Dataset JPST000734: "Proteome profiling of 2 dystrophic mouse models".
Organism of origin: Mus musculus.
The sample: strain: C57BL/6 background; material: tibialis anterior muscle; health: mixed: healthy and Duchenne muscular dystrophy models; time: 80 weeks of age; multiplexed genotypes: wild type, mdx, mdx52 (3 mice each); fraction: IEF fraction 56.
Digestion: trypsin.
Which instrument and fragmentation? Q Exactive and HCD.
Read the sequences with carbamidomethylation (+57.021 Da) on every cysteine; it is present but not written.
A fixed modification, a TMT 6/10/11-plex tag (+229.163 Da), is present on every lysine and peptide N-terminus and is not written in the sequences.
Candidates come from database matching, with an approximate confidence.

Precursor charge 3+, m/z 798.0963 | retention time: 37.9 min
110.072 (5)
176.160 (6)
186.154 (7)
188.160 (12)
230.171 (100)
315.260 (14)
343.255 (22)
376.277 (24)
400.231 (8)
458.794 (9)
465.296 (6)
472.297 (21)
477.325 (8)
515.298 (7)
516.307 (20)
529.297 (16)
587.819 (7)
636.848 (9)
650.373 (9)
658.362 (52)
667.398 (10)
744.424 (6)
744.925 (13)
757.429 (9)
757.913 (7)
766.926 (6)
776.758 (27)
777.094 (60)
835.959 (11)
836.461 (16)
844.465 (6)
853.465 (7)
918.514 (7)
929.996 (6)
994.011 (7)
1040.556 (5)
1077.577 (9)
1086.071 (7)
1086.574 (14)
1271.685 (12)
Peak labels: 230.17 is intact tag; 315.26 is a1; 343.26 is b1; 376.28 is y1; 400.23 is internal VSGR; 472.30 is b2; 477.33 is y2; 529.30 is b8++; 650.37 is y3-NH3; 658.36 is b4; 667.40 is y3; 757.43 is b5; 776.76 is precursor-CH4SO+++; 777.09 is precursor-CH4SO+++ isotope; 844.47 is b6; 1040.56 is b8-NH3; 1077.58 is y7-CH4SO; 1271.69 is y9-CH4SO
Assignment: LEADVSGRPPPTM[Oxidation]EW[Trp->Kynurenin]TK (more likely than not) or LEADVSGRP[Oxidation]PPTMEW[Trp->Kynurenin]TK (less likely) or LEADVSGRPP[Oxidation]PTMEW[Trp->Kynurenin]TK (less likely) or LEADVSGRPPP[Oxidation]TMEW[Trp->Kynurenin]TK (less likely)
These differ only in where the modification sits.
Protein match: Titin (Ttn, A2ASS6)
Species: Mus musculus
Precursor neutral mass: 2391.267 Da